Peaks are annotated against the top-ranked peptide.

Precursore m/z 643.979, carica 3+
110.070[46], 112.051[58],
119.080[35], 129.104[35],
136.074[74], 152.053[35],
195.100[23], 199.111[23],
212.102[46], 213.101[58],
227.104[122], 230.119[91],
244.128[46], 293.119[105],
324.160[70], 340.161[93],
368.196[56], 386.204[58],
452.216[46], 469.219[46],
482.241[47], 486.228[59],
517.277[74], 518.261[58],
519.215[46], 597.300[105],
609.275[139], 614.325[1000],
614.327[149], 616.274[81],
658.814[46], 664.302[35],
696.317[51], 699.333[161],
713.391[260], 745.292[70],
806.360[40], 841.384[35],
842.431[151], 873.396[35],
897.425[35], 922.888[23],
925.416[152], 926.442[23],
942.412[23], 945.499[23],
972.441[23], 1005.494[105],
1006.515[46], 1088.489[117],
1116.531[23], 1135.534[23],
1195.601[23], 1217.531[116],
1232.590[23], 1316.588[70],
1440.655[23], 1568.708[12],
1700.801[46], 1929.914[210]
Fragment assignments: 614.33 y5; 713.39 y6; 1929.91 precursor; 699.33 b6; 925.42 b8; 842.43 y7; 609.28 b10++; 227.10 internal PE; 1088.49 b9; 1217.53 b10; 597.30 y5-NH3; 1005.49 y8; 340.16 internal PNQ; 136.07 imm(Y); 517.28 y4; 1316.59 b11; 386.20 y3-NH3; 212.10 b2-H2O; 244.13 internal DK; 658.81 b11++; 1700.80 y14; 897.43 a8; 1116.53 y9-H2O; 1440.66 y12-NH3
Putative peptide: TQDKPEPEYEVPNQQK (highly likely)
Explained intensity: 66%

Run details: This sample is of Arabidopsis thaliana origin. Digestion: trypsin. The mass spectrometer used for acquisition was TripleTOF 5600.